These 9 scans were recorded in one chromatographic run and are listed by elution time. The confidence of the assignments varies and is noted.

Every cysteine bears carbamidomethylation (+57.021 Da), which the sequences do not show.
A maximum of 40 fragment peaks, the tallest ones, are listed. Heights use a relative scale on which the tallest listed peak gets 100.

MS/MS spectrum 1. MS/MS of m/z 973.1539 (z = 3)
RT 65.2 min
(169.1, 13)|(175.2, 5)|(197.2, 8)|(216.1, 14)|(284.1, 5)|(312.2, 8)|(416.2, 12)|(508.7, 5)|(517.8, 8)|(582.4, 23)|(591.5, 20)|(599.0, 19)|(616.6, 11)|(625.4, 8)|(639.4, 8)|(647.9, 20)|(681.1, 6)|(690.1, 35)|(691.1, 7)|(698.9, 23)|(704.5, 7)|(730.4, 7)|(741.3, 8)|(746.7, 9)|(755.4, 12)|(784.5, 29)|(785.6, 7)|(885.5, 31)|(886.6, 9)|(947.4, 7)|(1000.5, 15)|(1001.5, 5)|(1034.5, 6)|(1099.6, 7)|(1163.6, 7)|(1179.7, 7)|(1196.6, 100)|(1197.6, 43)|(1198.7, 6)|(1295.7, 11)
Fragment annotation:
ion	m/z
y1	175.2
y3	416.2
y7	784.5
y8	885.5
y9	1000.5
y10	1099.6
y11	1196.6
y11 2+	599.0
y12	1295.7
b2	216.1
b10	1034.5
b10 2+	517.8
b12 2+	625.4
b13 2+	698.9
b14 2+	755.4
y11-NH3	1179.7
b13-H2O 2+	690.1
b14-H2O 2+ or b14-NH3 2+	746.7
y7 isotope	785.6
y8 isotope	886.6
y9 isotope	1001.5
y11 isotope	1197.6
First choice: TNPDAAAHQQQSM(ox)ILVPVDTPGVDIQR (99%)

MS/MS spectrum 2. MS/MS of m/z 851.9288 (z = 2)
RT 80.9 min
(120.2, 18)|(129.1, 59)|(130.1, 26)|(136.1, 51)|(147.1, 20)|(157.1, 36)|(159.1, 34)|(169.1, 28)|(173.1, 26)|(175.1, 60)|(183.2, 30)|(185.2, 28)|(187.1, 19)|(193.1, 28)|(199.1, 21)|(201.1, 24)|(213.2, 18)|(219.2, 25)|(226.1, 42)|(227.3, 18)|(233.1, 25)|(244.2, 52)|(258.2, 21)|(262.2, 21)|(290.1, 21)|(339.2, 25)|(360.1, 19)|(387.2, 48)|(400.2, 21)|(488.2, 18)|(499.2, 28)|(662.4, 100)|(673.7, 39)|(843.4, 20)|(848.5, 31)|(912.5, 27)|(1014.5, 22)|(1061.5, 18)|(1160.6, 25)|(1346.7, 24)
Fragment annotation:
ion	m/z
y1	147.1
y6	662.4
y8	848.5
y10	1061.5
y13	1346.7
y13 2+	673.7
b2	157.1
b3	244.2
y2-H2O	258.2
b3-H2O	226.1
b4-H2O	339.2
a2	129.1
First choice: GVSLPGMNVSVPAMSEK (90%)

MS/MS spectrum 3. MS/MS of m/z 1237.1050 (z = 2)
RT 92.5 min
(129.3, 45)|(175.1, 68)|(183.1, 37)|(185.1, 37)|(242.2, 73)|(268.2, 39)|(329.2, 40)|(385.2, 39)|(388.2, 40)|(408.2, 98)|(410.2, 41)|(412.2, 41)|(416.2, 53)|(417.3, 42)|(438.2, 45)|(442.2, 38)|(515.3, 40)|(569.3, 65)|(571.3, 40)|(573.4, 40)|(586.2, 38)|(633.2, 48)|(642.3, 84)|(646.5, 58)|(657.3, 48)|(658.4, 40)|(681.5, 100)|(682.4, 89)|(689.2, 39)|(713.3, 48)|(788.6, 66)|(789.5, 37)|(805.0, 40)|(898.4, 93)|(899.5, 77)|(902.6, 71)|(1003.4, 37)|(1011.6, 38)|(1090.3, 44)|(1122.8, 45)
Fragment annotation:
ion	m/z
y4	408.2
y5	571.3
y6	642.3
y7	713.3
y9	898.4
y10	1011.6
b3	242.2
b6	586.2
b5-NH3	438.2
First choice: GAIVNMTSVAAFDGQIGQAAYSSSK (90%)

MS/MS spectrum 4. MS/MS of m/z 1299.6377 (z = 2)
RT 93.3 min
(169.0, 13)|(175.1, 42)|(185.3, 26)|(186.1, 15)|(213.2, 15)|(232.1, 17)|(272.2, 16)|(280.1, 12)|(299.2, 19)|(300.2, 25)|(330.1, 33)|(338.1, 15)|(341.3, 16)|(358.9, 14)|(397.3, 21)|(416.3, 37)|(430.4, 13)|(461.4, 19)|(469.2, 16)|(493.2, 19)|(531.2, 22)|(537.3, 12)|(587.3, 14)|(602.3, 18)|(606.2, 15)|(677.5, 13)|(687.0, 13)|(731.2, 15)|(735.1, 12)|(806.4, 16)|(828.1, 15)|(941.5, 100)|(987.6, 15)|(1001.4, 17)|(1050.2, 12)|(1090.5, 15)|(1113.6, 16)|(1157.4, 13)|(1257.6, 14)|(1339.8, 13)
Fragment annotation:
ion	m/z
y1	175.1
y2	232.1
y4	416.3
y5	531.2
y6	602.3
y9	941.5
y11	1113.6
y13	1339.8
b3	330.1
b4	493.2
b5	606.2
b7	806.4
b13 2+	687.0
First choice: DVDYIEAHGTGTILGDPIEADALGR (99%)

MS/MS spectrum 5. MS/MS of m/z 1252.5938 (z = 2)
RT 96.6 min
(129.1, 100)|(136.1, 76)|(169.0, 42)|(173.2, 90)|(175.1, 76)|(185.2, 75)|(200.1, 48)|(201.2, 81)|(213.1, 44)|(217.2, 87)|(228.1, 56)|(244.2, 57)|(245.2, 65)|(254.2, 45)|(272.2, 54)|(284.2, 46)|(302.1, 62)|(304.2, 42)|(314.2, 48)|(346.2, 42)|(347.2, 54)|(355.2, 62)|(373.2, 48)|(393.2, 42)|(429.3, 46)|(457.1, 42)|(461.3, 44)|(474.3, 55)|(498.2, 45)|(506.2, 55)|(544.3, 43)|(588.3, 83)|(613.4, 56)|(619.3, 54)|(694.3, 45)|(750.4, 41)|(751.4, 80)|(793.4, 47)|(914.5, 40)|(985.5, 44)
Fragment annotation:
ion	m/z
y3	346.2
y4	474.3
y5	588.3
y6	751.4
y7	914.5
y8	985.5
b2	245.2
b7	750.4
y1-H2O	129.1
b5-H2O	498.2
a2	217.2
Y immonium	136.1
First choice: IMIGTYALSAGYYDAYYNQAQK (90%)

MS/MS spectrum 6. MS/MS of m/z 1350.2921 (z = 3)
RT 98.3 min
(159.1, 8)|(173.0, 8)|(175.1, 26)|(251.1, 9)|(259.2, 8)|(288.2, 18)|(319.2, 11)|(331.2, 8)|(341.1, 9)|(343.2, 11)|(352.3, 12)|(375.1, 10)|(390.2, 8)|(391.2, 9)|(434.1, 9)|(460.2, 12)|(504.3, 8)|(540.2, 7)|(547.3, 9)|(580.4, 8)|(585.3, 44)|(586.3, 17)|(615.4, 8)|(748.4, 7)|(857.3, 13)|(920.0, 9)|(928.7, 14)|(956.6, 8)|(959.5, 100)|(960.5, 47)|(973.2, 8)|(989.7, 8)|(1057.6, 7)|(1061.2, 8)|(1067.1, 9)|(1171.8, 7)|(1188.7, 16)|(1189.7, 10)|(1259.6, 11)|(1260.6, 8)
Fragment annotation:
ion	m/z
y1	175.1
y2	288.2
y5	585.3
y6	748.4
y8	959.5
y10	1188.7
y11	1259.6
b4	391.2
b5-H2O	460.2
y5 isotope	586.3
y8 isotope	960.5
y11 isotope	1260.6
First choice: FAGDSGDGM(ox)QLTGDRFTSEAALFGNDLATQPNYPAEIR (90%)

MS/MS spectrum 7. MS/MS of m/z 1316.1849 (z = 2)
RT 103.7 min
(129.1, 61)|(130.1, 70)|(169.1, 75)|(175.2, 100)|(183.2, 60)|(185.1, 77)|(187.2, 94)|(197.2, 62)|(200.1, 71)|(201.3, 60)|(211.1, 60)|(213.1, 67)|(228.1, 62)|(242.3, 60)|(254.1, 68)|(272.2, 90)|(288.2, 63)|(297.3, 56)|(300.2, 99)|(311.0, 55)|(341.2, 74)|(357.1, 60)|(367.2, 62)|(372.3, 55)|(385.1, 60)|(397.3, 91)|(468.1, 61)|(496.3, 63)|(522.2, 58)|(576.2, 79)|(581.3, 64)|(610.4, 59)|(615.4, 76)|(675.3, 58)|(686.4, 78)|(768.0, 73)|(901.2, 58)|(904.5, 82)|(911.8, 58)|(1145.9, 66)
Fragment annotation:
ion	m/z
y1	175.2
y2	272.2
y7	675.3
y10	904.5
y12	1145.9
y2-H2O	254.1
First choice: STTLELGAPLGEFAVLQGTAGSTGTPR (60%)

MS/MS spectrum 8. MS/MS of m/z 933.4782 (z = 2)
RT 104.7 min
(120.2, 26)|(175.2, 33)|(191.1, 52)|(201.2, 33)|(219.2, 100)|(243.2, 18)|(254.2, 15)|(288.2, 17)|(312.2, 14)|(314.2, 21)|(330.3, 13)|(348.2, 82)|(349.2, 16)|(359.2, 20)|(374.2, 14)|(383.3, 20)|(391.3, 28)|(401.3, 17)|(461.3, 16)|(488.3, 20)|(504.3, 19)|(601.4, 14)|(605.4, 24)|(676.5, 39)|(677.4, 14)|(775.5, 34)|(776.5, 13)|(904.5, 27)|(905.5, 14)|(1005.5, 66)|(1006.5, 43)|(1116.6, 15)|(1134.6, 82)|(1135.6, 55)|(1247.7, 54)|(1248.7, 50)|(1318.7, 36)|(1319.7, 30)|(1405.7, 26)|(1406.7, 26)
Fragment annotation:
ion	m/z
y1	175.2
y3	391.3
y4	504.3
y5	605.4
y6	676.5
y7	775.5
y8	904.5
y9	1005.5
y10	1134.6
y11	1247.7
y12	1318.7
y13	1405.7
b2	219.2
b3	348.2
b4	461.3
y3-NH3	374.2
y10-H2O	1116.6
b2-H2O	201.2
b3-H2O	330.3
b6-H2O	601.4
a2	191.1
y6 isotope	677.4
y7 isotope	776.5
y8 isotope	905.5
y9 isotope	1006.5
y10 isotope	1135.6
y11 isotope	1248.7
y12 isotope	1319.7
y13 isotope	1406.7
First choice: FAELSALETEVATLSER (99%)

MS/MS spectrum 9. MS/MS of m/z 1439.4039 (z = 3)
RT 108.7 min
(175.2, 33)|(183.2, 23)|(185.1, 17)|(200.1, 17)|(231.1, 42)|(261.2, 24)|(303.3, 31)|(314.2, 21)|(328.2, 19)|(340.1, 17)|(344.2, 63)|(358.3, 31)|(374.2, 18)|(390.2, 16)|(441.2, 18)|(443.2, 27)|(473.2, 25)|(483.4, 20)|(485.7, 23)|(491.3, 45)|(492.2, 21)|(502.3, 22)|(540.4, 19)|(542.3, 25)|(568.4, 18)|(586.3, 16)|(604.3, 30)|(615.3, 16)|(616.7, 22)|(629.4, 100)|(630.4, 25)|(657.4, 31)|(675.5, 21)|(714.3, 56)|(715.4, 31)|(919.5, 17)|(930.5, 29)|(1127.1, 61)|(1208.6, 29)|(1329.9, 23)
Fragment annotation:
ion	m/z
y3-NH3	358.3
b5-H2O	502.3
b6-H2O	615.3
First choice: TAM(ox)LSLPVFPDKTPEGFYERTLAGKPLPSTGKPDPDAMPK (45%); alternatively TEIFILAESLGGVESLIEYPGAMTHASTAGSQLEVPDDLVR (20%)

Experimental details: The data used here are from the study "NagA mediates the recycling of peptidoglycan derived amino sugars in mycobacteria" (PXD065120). The sample originates from Mycolicibacterium smegmatis. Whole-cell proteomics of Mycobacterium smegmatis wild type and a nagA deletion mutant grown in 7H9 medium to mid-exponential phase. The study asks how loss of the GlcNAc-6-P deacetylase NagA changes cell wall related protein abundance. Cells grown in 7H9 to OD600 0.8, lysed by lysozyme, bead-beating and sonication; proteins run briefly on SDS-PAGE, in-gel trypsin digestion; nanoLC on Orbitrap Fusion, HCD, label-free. Experimental condition: material: whole cells; medium: Middlebrook 7H9; time: mid-exponential phase (OD600 0.8); genotype: wild type. Cleaved with trypsin. The instrument was Orbitrap Fusion. Fragment m/z values are accurate only to about 0.5.